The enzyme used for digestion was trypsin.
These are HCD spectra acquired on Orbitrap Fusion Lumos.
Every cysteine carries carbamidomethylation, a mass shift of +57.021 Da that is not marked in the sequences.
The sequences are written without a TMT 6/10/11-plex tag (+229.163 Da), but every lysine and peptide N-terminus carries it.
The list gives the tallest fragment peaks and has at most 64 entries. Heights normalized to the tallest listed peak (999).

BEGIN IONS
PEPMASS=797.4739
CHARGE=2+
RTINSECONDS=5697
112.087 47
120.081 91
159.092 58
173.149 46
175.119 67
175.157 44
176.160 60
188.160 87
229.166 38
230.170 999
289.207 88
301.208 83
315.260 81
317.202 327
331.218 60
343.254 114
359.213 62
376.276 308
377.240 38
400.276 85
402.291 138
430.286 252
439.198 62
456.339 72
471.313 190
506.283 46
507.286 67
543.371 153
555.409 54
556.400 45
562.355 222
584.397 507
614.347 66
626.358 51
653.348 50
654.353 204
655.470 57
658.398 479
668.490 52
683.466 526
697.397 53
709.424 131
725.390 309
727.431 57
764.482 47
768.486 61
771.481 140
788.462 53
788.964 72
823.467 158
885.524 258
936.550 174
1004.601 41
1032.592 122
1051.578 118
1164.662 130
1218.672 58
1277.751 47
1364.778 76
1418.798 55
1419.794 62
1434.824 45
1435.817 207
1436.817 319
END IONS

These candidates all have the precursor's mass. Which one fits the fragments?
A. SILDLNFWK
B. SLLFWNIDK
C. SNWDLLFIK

Option A.

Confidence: very high
Peak assignments:
230.17	whole tag
658.40	b4
317.20	b1
376.28	y1
885.52	b6
430.29	b2
562.36	y2
936.55	y5
823.47	y4
543.37	b3
771.48	b5
402.29	a2
709.42	y3
1164.66	y7
1032.59	b7
1051.58	y6
120.08	imm(F)
289.21	a1
788.96	parent-NH3 2+
159.09	imm(W)
1218.67	b8
788.46	parent-H2O 2+
1277.75	y8
1004.60	a7